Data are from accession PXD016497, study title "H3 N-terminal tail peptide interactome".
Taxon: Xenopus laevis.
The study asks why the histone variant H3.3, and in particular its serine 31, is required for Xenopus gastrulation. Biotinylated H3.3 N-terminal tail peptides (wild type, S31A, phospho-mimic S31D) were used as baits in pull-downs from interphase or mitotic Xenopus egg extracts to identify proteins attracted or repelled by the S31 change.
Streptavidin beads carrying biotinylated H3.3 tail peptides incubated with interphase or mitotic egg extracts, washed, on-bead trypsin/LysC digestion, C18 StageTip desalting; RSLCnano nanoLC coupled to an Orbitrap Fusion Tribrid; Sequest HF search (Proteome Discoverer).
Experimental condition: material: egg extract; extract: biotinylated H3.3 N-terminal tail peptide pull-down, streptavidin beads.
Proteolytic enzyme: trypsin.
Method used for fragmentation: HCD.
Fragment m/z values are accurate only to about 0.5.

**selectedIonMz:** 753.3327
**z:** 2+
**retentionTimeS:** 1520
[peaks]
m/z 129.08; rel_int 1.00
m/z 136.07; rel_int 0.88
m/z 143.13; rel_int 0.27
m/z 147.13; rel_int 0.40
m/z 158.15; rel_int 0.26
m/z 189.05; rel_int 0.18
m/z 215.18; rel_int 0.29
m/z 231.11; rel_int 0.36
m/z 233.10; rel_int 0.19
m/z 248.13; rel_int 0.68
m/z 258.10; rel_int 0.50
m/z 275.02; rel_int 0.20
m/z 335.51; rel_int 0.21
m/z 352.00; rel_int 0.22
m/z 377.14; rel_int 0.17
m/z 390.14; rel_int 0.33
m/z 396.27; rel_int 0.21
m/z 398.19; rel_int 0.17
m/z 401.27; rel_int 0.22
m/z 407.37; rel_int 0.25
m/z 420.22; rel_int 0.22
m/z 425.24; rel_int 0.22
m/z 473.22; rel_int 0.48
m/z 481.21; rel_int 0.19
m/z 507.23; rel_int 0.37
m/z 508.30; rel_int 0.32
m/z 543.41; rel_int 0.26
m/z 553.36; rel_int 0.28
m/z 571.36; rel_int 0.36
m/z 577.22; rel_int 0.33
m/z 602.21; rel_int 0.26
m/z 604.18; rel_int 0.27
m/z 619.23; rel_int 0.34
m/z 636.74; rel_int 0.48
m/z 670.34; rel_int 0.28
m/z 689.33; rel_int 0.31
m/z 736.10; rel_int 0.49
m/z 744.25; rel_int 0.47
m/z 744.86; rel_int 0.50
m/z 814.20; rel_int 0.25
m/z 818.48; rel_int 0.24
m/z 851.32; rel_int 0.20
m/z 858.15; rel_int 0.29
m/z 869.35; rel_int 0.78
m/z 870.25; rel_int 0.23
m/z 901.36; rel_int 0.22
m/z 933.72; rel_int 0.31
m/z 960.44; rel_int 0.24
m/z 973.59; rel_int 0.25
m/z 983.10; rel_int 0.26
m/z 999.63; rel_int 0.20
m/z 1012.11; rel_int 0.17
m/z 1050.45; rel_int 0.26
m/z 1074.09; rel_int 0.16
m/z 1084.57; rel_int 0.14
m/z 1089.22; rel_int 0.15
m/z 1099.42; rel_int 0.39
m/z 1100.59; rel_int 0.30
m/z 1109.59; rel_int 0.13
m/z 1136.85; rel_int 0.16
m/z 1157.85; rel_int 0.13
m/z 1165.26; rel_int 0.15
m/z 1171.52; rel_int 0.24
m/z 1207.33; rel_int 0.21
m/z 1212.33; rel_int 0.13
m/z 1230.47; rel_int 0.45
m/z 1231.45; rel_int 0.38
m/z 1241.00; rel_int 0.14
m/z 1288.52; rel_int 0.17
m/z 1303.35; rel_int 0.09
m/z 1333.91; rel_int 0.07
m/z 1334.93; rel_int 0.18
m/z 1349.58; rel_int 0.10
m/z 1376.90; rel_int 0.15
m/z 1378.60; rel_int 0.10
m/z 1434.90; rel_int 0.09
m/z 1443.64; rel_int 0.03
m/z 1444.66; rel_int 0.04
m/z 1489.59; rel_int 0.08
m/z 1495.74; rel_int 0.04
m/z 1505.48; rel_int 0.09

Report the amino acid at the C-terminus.
That is lysine (K).

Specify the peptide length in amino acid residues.
Residues: 13.

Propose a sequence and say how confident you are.
QFMTEAQYSGSEK (confident)

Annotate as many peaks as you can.
129.08 (y1-H2O), 136.07 (immonium Y), 147.13 (y1), 248.13 (a2), 258.10 (b2-H2O), 390.14 (b3-NH3), 420.22 (y4), 507.23 (y5), 619.23 (b5-H2O), 670.34 (y6), 689.33 (y12++), 744.25 (parent-H2O++), 851.32 (y8-H2O), 869.35 (y8), 870.25 (y8 isotope), 1099.42 (y10), 1100.59 (y10 isotope), 1230.47 (y11), 1231.45 (y11 isotope)

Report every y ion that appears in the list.
y1, y4, y5, y6, y8, y10, y11 and y12.

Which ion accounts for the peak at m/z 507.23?
What appears at m/z 507.23 is y5, namely the last 5 residues (SGSEK), charge 1+.